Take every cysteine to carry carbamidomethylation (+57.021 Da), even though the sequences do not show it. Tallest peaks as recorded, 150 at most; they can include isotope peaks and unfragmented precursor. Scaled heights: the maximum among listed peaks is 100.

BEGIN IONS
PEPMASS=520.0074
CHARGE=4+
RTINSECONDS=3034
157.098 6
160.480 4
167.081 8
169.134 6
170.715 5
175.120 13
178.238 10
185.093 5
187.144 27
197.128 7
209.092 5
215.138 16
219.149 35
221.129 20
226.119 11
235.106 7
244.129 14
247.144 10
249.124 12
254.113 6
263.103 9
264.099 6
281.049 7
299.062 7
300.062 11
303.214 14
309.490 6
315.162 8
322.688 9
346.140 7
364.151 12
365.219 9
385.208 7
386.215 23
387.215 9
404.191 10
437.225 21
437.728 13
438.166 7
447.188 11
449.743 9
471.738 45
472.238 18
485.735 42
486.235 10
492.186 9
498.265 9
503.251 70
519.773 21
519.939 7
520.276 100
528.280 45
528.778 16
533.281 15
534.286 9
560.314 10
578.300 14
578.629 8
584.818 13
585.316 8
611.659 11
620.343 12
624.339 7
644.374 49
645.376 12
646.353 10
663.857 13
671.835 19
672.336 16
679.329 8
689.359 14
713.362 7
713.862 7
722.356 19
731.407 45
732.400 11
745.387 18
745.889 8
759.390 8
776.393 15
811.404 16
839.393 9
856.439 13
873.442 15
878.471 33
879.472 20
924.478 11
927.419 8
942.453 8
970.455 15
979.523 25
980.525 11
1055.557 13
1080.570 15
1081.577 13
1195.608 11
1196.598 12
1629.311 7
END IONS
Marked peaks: 175.120 y1 +R; 303.214 y2 +K; 560.314 y4 +QE; 689.359 y5 +E; 776.393 y6 +S; 873.442 y7 +P; 437.225 y7²⁺; 247.144 b2 +FV; 811.404 b7; 924.478 b8 +L; 942.453 y8-H3PO4; 471.738 y8-H3PO4²⁺; 1055.557 y9-H3PO4; 528.280 y9-H3PO4²⁺; 584.818 y10-H3PO4²⁺; 620.343 y11-H3PO4²⁺; 663.857 y12-H3PO4²⁺; 745.387 y13-H3PO4²⁺; 722.356 b6-H2O; 219.149 a2; 437.728 y7²⁺ isotope; 472.238 y8-H3PO4²⁺ isotope; 528.778 y9-H3PO4²⁺ isotope; 585.316 y10-H3PO4²⁺ isotope; 745.889 y13-H3PO4²⁺ isotope
Ranked matches:
* FVDKYSALLS[+79.9663]PSEQEKR [0.99]
Modifications: phosphorylation on S10
Chemical formula: C89H142N23O32P
Calculated mass: 2075.9929 Da
Precursor mass error: +3.7 ppm
Matched intensity: 29%
Bond coverage: 9 of 16
Source protein: Arf-GAP with coiled-coil, ANK repeat and PH domain-containing protein 2 (Acap2, Q6ZQK5)
Protein positions: 512-528
Species: Mus musculus
Measured neutral mass: 2076.000 Da
Residues the ladder does not order: F1-V2, D3-A7, L9-S10, Q14-E15
Further peaks fit a co-eluting peptide: LTFDTTFSPNTGKK (3+), giving 215.138 b2; 644.374 y6; 679.329 b6; 731.407 y7; 878.471 y8; 979.523 y9; 1080.570 y10

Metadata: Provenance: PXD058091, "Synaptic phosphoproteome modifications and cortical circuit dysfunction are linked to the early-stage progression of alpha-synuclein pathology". The specimen is from Mus musculus. The sample: strain: C57; material: sensorimotor cortex homogenate; treatment: monomeric alpha-synuclein (control); time: 3 months post-injection; extract: phosphopeptide enrichment (PolyMAC). Proteolytic enzyme: trypsin. Fragmentation: HCD; instrument: Orbitrap Fusion Lumos.